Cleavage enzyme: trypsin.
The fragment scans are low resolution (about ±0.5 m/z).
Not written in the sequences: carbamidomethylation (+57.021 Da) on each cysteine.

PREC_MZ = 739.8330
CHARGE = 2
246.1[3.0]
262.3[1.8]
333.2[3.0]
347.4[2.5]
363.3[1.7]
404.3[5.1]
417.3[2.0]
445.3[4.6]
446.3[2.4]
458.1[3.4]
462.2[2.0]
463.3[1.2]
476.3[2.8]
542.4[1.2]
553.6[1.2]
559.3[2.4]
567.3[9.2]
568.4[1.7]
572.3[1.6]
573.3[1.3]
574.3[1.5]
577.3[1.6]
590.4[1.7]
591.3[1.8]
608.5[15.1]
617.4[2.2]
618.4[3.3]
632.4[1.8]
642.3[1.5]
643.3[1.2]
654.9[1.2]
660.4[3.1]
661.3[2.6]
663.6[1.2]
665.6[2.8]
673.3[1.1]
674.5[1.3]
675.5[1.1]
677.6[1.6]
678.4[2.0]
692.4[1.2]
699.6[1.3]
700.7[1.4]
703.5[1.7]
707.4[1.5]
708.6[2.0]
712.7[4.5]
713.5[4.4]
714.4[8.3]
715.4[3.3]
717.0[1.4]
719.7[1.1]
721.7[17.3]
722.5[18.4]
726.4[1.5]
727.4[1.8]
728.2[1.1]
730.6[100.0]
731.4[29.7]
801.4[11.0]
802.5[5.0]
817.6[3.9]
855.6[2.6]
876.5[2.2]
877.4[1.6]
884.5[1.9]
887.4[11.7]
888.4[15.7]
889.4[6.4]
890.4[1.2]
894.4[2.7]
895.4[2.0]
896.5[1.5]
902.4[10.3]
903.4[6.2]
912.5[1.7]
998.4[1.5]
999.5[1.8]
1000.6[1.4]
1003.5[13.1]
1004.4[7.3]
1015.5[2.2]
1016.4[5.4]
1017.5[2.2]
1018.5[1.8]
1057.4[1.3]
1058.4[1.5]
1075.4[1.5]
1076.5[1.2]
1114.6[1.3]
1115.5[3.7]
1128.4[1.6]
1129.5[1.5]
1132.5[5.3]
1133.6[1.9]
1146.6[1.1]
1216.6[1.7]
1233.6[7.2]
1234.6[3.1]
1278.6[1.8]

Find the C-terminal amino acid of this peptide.
R, that is, arginine.

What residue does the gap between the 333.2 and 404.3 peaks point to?
The two peaks differ by 71.1; this matches alanine (A), residue mass 71.0.

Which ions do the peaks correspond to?
730.6 [parent-18(2+)] | 608.5 [y11-18(2+)] | 1003.5 [y9] | 801.4 [y7] | 902.4 [y8] | 567.3 [y5] | 714.4 [y6] | 1004.4 [y9 isotope] | 1233.6 [y11] | 903.4 [y8 isotope] | 1132.5 [y10] | 404.3 [y4] | 802.5 [y7 isotope] | 1115.5 [y10-17] | 458.1 [b4-18] | 715.4 [y6 isotope] | 1234.6 [y11 isotope] | 660.4 [b6-18] | 246.1 [b2] | 333.2 [y3] | 476.3 [b4] | 894.4 [b8-18] | 559.3 [b5-18] | 617.4 [y11(2+)] | 678.4 [b6] | 1133.6 [y10 isotope] | 568.4 [y5 isotope]

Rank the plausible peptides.
MNTETTSFYAASR
Probability: 99%

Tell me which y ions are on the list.
y3, y4, y5, y6, y7, y8, y9, y10 and y11.

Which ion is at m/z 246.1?
The signal at m/z 246.1 corresponds to b2, namely the first 2 residues (MN), charge 1+.

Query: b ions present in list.
b2, b4 and b6.